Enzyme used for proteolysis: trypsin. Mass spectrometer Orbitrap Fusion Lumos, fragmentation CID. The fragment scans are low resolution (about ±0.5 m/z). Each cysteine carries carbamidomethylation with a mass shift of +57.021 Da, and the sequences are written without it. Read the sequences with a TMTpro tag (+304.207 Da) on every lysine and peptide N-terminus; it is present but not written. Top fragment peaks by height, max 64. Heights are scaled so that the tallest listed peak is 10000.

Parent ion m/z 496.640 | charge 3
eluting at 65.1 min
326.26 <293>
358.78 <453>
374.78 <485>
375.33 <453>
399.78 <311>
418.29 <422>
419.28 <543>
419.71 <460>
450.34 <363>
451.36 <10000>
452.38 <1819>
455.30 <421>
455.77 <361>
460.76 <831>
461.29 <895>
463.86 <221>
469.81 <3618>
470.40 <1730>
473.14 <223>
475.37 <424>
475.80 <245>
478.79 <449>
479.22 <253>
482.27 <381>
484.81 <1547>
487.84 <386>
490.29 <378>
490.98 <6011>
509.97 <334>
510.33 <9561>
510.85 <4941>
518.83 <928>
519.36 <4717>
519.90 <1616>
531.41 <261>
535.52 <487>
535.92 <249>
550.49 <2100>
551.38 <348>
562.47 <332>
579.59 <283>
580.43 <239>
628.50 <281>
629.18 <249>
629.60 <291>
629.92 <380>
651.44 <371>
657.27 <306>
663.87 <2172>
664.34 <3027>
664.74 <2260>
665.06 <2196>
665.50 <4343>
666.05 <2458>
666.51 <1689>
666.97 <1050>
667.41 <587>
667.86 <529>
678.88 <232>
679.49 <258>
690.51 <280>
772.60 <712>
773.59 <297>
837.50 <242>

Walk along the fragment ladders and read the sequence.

The neutral mass of the precursor (m/z 496.640, 3+) is 1486.898 Da.

y ions read from the C-terminal end; the starting point is water plus a proton (19.018):
y1 451.36: +432.34 = K(+304.21)
y2 550.49: +99.13 = V
y3 651.44: +100.95 = T
Last y ion to MH+: 836.47 = residues left unassigned

b series, read from the N-terminus, starting from a proton (1.007):
b ion 562.47: +561.46 = possibly A + W, or C(+57.02) + P, or E + Q, or R + T, after taking off the terminal +304.21 (order not shown)
b ion 690.51: +128.04 = Q
b ion 837.50: +146.99 = F
Spacing between the final b ion and MH+ minus water: 632.39 = residues left unassigned

These singly charged ions give only part of the sequence: [561.46]QFTVK.

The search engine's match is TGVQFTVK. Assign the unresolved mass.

The gap of 561.46 is [TMTpro]-TGV, calculated 561.345.
The peptide's calculated mass is 1486.900 Da.

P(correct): 98%
Explained peaks: y1 +K at 451.36, y2 +V at 550.49, y3 +T at 651.44, b3 +TGV at 562.47, b4 +Q at 690.51, b5 +F at 837.50, b6²⁺ +T at 469.81, b7²⁺ +V at 519.36, b6-H2O²⁺ at 460.76, b7-H2O²⁺ at 510.33, precursor-H2O³⁺ at 490.98, y1 isotope at 452.38, y2 isotope at 551.38